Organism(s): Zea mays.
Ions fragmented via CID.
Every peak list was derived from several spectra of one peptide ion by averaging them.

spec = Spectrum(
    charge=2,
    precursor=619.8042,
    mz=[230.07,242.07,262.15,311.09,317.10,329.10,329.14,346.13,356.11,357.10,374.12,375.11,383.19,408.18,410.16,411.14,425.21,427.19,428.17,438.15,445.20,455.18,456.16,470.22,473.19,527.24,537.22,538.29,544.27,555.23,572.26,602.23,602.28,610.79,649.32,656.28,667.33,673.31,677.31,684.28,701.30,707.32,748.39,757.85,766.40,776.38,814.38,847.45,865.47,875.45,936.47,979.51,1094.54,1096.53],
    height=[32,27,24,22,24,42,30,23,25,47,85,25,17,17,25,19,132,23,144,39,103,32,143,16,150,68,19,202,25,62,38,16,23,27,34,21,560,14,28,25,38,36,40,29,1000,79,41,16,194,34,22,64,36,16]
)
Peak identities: 262.15 [y2], 425.21 [y3], 538.29 [y4], 667.33 [y5], 766.40 [y6], 865.47 [y7], 979.51 [y8], 1094.54 [y9], 374.12 [b4], 473.19 [b5], 572.26 [b6], 701.30 [b7], 814.38 [b8], 408.18 [y3-NH3], 649.32 [y5-H2O], 748.39 [y6-H2O], 847.45 [y7-H2O], 242.07 [b3-H2O], 356.11 [b4-H2O], 357.10 [b4-NH3], 455.18 [b5-H2O], 456.16 [b5-NH3], 555.23 [b6-NH3], 684.28 [b7-NH3], 346.13 [a4], 445.20 [a5], 544.27 [a6], 673.31 [a7], 610.79 [p-H2O++], 230.07 [int DN], 317.10 [int SDN], 329.14 [int DNV]
First choice: GSDNVVEIYSR (prob. 0.99)
PTMs: none; Monoisotopic mass: 1237.5939 Da; Share of listed intensity explained: 81%